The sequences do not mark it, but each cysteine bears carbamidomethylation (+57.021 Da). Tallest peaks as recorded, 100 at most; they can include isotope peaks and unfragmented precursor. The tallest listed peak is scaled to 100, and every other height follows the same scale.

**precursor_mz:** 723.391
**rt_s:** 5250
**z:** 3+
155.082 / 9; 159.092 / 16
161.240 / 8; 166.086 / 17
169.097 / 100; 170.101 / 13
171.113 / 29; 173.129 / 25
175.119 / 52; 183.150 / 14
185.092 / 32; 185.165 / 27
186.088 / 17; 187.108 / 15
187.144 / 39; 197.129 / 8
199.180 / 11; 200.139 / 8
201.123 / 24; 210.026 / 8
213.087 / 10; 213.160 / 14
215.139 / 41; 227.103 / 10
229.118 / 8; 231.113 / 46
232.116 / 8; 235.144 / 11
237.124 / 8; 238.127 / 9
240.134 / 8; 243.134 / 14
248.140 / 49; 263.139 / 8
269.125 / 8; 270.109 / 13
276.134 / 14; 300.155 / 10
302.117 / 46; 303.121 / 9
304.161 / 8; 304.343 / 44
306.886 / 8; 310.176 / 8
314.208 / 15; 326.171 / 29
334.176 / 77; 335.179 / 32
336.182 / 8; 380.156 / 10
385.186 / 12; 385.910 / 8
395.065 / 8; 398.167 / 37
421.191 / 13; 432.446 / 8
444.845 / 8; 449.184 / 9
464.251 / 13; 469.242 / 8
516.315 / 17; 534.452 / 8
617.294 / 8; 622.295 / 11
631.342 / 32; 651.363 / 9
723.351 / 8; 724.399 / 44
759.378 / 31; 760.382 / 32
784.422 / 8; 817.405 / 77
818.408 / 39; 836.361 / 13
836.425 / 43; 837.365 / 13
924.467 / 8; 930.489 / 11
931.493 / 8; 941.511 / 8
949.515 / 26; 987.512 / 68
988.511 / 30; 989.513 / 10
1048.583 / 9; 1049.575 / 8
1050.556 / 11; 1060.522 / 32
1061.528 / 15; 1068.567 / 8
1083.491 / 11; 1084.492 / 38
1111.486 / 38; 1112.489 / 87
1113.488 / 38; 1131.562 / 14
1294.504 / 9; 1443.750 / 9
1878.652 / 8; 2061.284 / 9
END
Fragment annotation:
  175.119 y_1
  185.165 a_2
  213.160 b_2
  304.161 y_2
  314.208 b_3
  516.315 y_4
  631.342 y_5
  760.382 y_6
  784.422 b_8
  817.405 y_7
  818.408 y_7 isotope
  930.489 y_8
  931.493 y_8 isotope
  987.512 y_9
  988.511 y_9 isotope
  989.513 y_9 2nd isotope
  1050.556 b_11-H2O
  1068.567 b_11
Plausible peptides:
  VLTLGQGDVGQLGLGEDVLER, 0.99
Mods: none | Calculated mass: 2167.1485 Da | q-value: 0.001 | Measured neutral mass: 2167.151 Da

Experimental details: Proteolytic enzyme: trypsin. The measurements were made on Q Exactive.